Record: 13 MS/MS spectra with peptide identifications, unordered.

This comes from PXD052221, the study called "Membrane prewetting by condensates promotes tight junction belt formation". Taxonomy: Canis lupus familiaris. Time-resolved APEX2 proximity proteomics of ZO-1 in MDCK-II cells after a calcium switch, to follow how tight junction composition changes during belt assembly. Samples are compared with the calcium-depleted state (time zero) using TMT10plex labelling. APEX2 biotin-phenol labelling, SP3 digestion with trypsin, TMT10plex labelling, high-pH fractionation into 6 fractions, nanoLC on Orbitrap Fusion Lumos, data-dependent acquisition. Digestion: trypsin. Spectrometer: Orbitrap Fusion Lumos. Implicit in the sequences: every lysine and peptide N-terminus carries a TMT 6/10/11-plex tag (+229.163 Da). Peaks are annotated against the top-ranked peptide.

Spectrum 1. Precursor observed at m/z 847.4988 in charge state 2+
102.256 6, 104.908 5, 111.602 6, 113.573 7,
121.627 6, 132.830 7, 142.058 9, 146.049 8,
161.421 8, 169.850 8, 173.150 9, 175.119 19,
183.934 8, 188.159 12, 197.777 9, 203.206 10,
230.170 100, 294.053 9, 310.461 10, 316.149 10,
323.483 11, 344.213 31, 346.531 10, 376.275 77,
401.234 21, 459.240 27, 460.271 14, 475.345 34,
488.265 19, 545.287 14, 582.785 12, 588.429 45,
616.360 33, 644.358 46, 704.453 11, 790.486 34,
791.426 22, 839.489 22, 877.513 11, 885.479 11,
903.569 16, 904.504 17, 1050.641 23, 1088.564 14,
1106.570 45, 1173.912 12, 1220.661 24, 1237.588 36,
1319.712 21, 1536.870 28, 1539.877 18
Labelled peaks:
ion	m/z
y1 +K	376.275
y2 +V	475.345
y3 +I	588.429
y5 +SD	790.486
y6 +I	903.569
y7 +F	1050.641
b1 +N	344.213
b2 +G	401.234
b3 +S	488.265
b4 +G	545.287
b5 +V	644.358
b6 +F	791.426
b7 +I	904.504
b9 +SD	1106.570
b9-H2O	1088.564
a3	460.271
a5	616.360
int ISD	316.149
whole tag	230.170
First choice: NGSGVFISDIVK
Match confidence: 99%
Also possible: nothing close
Chemical formula: C71[13C]8H130N16[15N]2O22; Calculated mass: 1692.9816 Da; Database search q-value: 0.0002; Stretches of unproven order: S8-D9

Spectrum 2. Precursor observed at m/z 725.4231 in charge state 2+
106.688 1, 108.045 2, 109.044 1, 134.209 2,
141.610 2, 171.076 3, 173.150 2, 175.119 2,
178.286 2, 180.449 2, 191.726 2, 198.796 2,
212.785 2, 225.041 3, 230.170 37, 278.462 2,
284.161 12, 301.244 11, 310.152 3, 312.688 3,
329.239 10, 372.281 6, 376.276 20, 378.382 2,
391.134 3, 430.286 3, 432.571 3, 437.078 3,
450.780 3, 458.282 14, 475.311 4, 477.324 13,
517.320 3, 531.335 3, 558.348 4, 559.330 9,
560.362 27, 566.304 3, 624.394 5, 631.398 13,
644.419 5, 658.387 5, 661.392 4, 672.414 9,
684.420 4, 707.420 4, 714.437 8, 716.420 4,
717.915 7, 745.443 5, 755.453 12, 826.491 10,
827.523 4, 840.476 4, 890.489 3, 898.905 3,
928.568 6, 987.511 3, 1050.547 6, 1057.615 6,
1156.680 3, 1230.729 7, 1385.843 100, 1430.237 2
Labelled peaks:
ion	m/z
y1 +K	376.276
y3 +PS	560.362
y4 +A	631.398
b1 +V	329.239
b2 +E	458.282
b3 +T	559.330
b4 +L	672.414
b6 +M[+15.9949]A	890.489
y5-CH4SO	714.437
y6-CH4SO	827.523
y7-CH4SO	928.568
y8-CH4SO	1057.615
b5-CH4SO	755.453
b6-CH4SO	826.491
a1	301.244
a2	430.286
a3	531.335
a4	644.419
parent-H2O++	716.420
whole tag	230.170
First choice: VETLM[+15.9949]APSK
Match confidence: 99%
Also possible: nothing close
Chemical formula: C58[13C]8H114N12[15N]2O19S; Calculated mass: 1448.8314 Da; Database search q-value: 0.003; Stretches of unproven order: P7-S8

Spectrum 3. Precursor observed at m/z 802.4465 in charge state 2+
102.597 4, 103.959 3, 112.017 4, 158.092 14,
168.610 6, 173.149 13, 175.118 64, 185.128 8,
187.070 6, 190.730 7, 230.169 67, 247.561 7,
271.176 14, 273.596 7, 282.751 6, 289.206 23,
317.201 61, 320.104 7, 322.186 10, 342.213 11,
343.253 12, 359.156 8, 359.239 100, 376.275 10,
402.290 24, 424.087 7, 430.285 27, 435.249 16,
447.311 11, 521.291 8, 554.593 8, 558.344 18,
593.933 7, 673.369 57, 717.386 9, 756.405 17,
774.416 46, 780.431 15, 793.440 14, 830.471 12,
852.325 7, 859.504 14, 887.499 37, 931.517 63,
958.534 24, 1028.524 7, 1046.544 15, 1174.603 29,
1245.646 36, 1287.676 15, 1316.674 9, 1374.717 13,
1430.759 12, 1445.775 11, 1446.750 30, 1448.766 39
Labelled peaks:
ion	m/z
y1 +R	175.118
y3 +AL	359.239
y7	717.386
y8 +I	830.471
y9 +T	931.517
y10 +D	1046.544
y11 +Q	1174.603
y12 +I	1287.676
b1 +S	317.201
b2 +I	430.285
b3 +Q	558.344
b4 +D	673.369
b5 +T	774.416
b6 +I	887.499
b7 +A	958.534
b10 +TAD	1245.646
b11 +A	1316.674
y1-NH3	158.092
y2-NH3	271.176
y3-NH3	342.213
y10-H2O	1028.524
b5-H2O	756.405
a1	289.206
a2	402.290
a6	859.504
parent-H2O++	793.440
int IA	185.128
int AD	187.070
int ATAD	359.156
whole tag	230.169
First choice: SIQDTIATADALR
Match confidence: 99%
Also possible: nothing close
Chemical formula: C65[13C]4H119N18[15N]O24; Calculated mass: 1602.8780 Da; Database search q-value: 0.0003; Stretches of unproven order: T8-D10

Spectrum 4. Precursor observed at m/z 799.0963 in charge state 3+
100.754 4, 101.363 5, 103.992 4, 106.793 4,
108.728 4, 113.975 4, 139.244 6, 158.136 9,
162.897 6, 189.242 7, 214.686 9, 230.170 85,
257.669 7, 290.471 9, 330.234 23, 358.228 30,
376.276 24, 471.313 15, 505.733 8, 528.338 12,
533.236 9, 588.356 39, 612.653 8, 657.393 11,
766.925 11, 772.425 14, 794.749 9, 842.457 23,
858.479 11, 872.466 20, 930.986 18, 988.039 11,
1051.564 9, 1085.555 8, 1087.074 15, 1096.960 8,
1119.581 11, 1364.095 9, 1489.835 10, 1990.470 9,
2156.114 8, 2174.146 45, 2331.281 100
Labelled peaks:
ion	m/z
y1 +K	376.276
b1 +Q	358.228
b2 +L	471.313
b3 +G	528.338
b6 +QAD	842.457
b13++	872.466
y3-CH4SO	588.356
y10-CH4SO	1489.835
a1	330.234
whole tag	230.170
First choice: QLGQADTGSSKPDM[+15.9949]EK
Match confidence: 90%
Also possible: nothing close
Chemical formula: C92[13C]12H174N23[15N]3O35S; Calculated mass: 2394.2669 Da; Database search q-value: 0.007; Stretches of unproven order: Q4-D6, T7-D13, M14-E15

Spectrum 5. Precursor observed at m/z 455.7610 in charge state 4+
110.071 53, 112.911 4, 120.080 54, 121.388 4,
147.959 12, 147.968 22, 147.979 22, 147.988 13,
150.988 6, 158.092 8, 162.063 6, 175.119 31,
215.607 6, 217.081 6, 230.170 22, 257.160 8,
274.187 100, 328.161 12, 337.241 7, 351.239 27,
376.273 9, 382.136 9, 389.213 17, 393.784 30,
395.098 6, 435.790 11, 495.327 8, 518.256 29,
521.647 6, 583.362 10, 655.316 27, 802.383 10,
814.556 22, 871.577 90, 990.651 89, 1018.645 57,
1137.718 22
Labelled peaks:
ion	m/z
y1 +R	175.119
y2 +V	274.187
y3 +D	389.213
y4 +E	518.256
y5 +H	655.316
y5++	328.161
y6 +F	802.383
b2++ +KN	351.239
b3 +L	814.556
b4 +G	871.577
b5 +F	1018.645
b6++ +F	583.362
y1-NH3	158.092
y2-NH3	257.160
a5	990.651
int HED	382.136
H immonium	110.071
F immonium	120.080
whole tag	230.170
First choice: KNLGFFHEDVR
Match confidence: 99%
Also possible: nothing close
Chemical formula: C78[13C]8H132N20[15N]2O21; Calculated mass: 1819.0146 Da; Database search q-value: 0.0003; Stretches of unproven order: K1-N2

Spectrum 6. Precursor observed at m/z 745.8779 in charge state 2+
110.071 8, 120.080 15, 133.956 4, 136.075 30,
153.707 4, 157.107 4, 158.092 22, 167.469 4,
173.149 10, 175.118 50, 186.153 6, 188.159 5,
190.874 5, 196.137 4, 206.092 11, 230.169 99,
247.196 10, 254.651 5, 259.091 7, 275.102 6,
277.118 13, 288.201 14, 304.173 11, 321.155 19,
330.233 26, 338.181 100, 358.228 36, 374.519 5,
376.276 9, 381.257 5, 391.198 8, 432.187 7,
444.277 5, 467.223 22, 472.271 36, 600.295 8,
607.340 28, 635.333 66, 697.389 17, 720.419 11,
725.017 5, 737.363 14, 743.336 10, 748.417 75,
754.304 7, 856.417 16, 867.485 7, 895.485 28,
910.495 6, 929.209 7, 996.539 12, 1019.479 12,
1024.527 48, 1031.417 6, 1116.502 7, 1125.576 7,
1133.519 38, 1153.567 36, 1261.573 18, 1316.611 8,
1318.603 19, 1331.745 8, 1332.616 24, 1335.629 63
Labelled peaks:
ion	m/z
y1 +R	175.118
y2 +Y	338.181
y3 +E	467.223
y5 +FE	743.336
y6 +L	856.417
y7 +Y	1019.479
y8 +N	1133.519
b1 +Q	358.228
b2 +N	472.271
b3 +Y	635.333
b4 +L	748.417
b5 +F	895.485
b6 +E	1024.527
b7 +E	1153.567
y1-H2O	157.107
y1-NH3	158.092
y2-NH3	321.155
y8-NH3	1116.502
a1	330.233
a2	444.277
a3	607.340
a4	720.419
a5	867.485
a7	1125.576
parent-NH3++	737.363
int EE	259.091
int FE	277.118
int NYL	391.198
F immonium	120.080
Y immonium	136.075
whole tag	230.169
First choice: QNYLFEEYR
Match confidence: 99%
Also possible: nothing close
Chemical formula: C66[13C]4H100N15[15N]O20; Calculated mass: 1489.7404 Da; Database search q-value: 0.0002; Stretches of unproven order: none

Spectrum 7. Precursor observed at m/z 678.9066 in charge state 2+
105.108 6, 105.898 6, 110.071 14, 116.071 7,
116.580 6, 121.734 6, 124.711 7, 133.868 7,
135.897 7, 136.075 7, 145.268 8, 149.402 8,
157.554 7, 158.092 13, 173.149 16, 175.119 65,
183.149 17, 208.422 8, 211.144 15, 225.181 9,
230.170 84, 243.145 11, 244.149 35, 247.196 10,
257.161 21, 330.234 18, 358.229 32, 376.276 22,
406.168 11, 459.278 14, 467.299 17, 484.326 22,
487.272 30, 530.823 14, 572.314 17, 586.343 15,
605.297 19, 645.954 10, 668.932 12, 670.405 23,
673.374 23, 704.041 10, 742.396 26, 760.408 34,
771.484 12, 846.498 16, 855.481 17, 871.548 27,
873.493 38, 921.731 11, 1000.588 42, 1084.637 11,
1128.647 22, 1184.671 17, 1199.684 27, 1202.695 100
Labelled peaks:
ion	m/z
y1 +R	175.119
y4 +PIV	484.326
y7 +SSL	771.484
b1 +Q	358.229
b2 +E	487.272
b3 +V	586.343
b4 +S	673.374
b5 +S	760.408
b6 +L	873.493
y1-NH3	158.092
y2-NH3	257.161
y4-NH3	467.299
b5-H2O	742.396
b6-H2O	855.481
a1	330.234
a2	459.278
parent-NH3++	670.405
whole tag	230.170
First choice: QEVSSLPIVR
Match confidence: 99%
Also possible: nothing close
Chemical formula: C57[13C]4H106N15[15N]O18; Calculated mass: 1355.7976 Da; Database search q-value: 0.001; Stretches of unproven order: P7-V9

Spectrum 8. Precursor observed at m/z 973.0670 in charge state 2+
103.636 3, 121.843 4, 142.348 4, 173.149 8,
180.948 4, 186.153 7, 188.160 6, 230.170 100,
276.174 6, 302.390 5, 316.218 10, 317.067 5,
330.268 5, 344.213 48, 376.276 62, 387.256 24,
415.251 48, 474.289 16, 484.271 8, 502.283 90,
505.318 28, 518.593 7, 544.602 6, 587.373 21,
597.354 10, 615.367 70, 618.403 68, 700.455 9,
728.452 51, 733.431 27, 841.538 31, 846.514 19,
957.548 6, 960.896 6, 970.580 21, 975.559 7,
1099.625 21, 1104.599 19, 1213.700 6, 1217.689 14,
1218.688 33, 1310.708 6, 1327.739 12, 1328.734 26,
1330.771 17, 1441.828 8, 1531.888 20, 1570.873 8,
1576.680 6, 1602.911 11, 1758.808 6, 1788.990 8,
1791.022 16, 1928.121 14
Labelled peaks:
ion	m/z
y1 +K	376.276
y2 +E	505.318
y3 +L	618.403
y4 +D	733.431
y5 +L	846.514
y6 +E	975.559
y7 +E	1104.599
y8 +L	1217.689
y9 +L	1330.771
b1 +N	344.213
b2 +A	415.251
b3 +S	502.283
b4 +I	615.367
b5 +L	728.452
b6 +L	841.538
b7 +E	970.580
b8 +E	1099.625
b10 +LD	1327.739
y6-H2O	957.548
b3-H2O	484.271
b4-H2O	597.354
b10-NH3	1310.708
a1	316.218
a2	387.256
a3	474.289
a4	587.373
a5	700.455
whole tag	230.170
First choice: NASILLEELDLEK
Match confidence: 99%
Also possible: nothing close
Chemical formula: C81[13C]8H151N17[15N]2O28; Calculated mass: 1944.1185 Da; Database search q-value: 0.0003; Stretches of unproven order: none

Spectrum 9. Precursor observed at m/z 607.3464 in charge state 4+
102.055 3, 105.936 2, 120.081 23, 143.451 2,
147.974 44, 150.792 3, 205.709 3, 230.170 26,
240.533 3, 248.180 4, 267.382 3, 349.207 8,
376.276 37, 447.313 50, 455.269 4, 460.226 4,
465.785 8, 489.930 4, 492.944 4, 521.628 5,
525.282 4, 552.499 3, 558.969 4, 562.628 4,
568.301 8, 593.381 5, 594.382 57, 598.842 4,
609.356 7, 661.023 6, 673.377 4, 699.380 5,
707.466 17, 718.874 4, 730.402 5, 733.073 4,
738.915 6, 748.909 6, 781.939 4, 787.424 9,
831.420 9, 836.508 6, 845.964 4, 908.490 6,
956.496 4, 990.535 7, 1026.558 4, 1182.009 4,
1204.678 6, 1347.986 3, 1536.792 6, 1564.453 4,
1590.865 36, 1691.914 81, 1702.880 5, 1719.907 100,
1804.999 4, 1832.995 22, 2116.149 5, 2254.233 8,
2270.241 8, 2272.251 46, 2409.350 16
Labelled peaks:
ion	m/z
y1 +K	376.276
y2 +A	447.313
y3 +F	594.382
y4 +L	707.466
y5 +E	836.508
y10++	748.909
b4++	465.785
b8++	738.915
b8+++	492.944
b9 +N	1590.865
b10 +E	1719.907
b11 +L	1832.995
b12++ +F	990.535
b7-NH3++	673.377
b8-NH3++	730.402
b9-NH3++	787.424
b10-NH3	1702.880
b11-NH3++	908.490
a10	1691.914
a11	1804.999
E immonium	102.055
F immonium	120.081
whole tag	230.170
First choice: VKEDRFENNELFAK
Match confidence: 99%
Also possible: nothing close
Chemical formula: C101[13C]12H179N24[15N]3O31; Calculated mass: 2425.3574 Da; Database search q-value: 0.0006; Stretches of unproven order: V1-D4, R5-N8

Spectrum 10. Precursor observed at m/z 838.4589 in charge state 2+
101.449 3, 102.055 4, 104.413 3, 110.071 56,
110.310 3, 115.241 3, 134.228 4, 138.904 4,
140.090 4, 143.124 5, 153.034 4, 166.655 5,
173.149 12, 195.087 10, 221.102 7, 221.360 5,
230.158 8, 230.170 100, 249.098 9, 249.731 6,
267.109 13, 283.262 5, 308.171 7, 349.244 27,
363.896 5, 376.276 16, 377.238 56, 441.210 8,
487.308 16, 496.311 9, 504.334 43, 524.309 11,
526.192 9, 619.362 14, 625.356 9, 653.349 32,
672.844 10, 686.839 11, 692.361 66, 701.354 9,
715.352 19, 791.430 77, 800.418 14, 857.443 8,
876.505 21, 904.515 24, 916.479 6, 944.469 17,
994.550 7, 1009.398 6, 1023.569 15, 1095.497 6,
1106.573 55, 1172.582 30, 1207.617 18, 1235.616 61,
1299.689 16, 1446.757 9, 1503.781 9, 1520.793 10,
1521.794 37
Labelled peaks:
ion	m/z
y1 +K	376.276
y2 +Q	504.334
y3 +D	619.362
y6 +GSL	876.505
y7 +F	1023.569
y9 +FE	1299.689
b1 +F	377.238
b2 +F	524.309
b3 +E	653.349
b4 +F	800.418
b5 +G	857.443
b6 +S	944.469
b8 +LD	1172.582
y2-NH3	487.308
a1	349.244
a2	496.311
a3	625.356
a6	916.479
E immonium	102.055
whole tag	230.170
First choice: FFEFGSLDQK
Match confidence: 99%
Also possible: nothing close
Chemical formula: C74[13C]8H120N14[15N]2O21; Calculated mass: 1674.9023 Da; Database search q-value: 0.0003; Stretches of unproven order: none

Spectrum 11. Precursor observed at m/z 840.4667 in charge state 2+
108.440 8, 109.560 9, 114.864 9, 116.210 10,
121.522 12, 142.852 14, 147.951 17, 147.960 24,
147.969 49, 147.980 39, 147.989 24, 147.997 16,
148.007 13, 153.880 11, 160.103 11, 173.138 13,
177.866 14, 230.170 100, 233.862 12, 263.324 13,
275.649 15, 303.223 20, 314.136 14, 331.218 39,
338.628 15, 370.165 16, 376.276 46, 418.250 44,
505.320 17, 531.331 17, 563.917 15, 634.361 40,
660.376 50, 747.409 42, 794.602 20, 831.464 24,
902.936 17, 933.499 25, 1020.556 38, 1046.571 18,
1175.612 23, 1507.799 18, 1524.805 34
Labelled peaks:
ion	m/z
y1 +K	376.276
y2 +E	505.320
y3 +E	634.361
y6 +SWI	1020.556
b1 +T	331.218
b2 +S	418.250
b3 +I	531.331
b4 +E	660.376
b5 +S	747.409
b7 +WI	1046.571
b8 +E	1175.612
a1	303.223
parent-H2O++	831.464
whole tag	230.170
First choice: TSIESWIEEK
Match confidence: 99%
Also possible: nothing close
Chemical formula: C70[13C]8H124N14[15N]2O24; Calculated mass: 1678.9183 Da; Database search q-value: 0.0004; Stretches of unproven order: W6-I7

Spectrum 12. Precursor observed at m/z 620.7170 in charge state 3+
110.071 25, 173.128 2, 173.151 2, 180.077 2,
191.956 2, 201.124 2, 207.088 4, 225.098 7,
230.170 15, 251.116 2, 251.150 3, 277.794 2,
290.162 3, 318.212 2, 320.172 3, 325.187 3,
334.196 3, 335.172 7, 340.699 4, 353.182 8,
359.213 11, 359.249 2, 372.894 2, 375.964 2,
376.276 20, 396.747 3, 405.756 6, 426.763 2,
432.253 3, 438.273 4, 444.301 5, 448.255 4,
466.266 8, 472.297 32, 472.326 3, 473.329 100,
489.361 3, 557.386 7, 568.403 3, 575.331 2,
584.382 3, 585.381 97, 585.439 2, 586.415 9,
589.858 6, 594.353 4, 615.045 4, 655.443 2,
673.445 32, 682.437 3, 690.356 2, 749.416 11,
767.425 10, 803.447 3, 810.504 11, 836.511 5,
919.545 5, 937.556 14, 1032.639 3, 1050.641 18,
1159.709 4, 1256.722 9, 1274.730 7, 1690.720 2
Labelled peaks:
ion	m/z
y1 +K	376.276
y2 +P	473.329
y3 +L	586.415
y4 +S	673.445
y5 +H	810.504
y5++	405.756
y9++	589.858
b1 +E	359.213
b2 +L	472.297
b3 +I	585.381
b4 +P	682.437
b6 +PG	836.511
b7 +T	937.556
b8 +L	1050.641
b9++ +H	594.353
b10 +S	1274.730
y1-NH3	359.249
y3-H2O	568.403
y5-H2O++	396.747
b7-H2O	919.545
b8-H2O	1032.639
b10-H2O	1256.722
a2	444.301
a3	557.386
parent-NH3+++	615.045
int SL-CO	173.128
int SL	201.124
int HS-H2O	207.088
int HS	225.098
int LH	251.150
int PPGT	353.182
int PPGTL	466.266
H immonium	110.071
whole tag	230.170
First choice: ELIPPGTLHSLPK
Match confidence: 99%
Also possible: nothing close
Chemical formula: C81[13C]8H148N18[15N]2O22; Calculated mass: 1859.1286 Da; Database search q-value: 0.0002; Stretches of unproven order: P5-G6

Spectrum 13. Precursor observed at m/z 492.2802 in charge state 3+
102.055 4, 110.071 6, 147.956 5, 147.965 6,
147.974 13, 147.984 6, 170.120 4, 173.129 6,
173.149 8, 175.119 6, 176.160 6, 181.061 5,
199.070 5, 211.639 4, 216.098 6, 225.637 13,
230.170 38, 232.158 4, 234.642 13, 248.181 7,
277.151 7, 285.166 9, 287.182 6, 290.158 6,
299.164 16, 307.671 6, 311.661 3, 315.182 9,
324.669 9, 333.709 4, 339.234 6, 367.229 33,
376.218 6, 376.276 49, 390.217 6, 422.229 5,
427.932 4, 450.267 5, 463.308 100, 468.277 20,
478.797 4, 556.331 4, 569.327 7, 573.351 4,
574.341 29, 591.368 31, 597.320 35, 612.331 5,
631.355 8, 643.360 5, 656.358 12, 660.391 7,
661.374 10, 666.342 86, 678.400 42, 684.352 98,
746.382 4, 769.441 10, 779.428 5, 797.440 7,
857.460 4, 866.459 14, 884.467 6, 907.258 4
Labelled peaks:
ion	m/z
y1 +K	376.276
y2 +S	463.308
y2++	232.158
y3 +Q	591.368
y4 +S	678.400
b1 +H	367.229
b2 +T	468.277
b2++	234.642
b3 +E	597.320
b3++	299.164
b4 +S	684.352
b5 +L	797.440
b6 +S	884.467
y3-H2O	573.351
y3-NH3	574.341
y3-H2O++	287.182
y4-H2O	660.391
y4-NH3	661.374
b2-H2O	450.267
b2-H2O++	225.637
b3-H2O++	290.158
b4-H2O	666.342
b5-H2O	779.428
b5-H2O++	390.217
b6-H2O	866.459
a1	339.234
a3	569.327
a4	656.358
a5	769.441
int SQ	216.098
E immonium	102.055
H immonium	110.071
whole tag	230.170
First choice: HTESLSQSK
Match confidence: 99%
Also possible: nothing close
Chemical formula: C57[13C]8H109N15[15N]2O21; Calculated mass: 1473.8193 Da; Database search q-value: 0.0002; Stretches of unproven order: none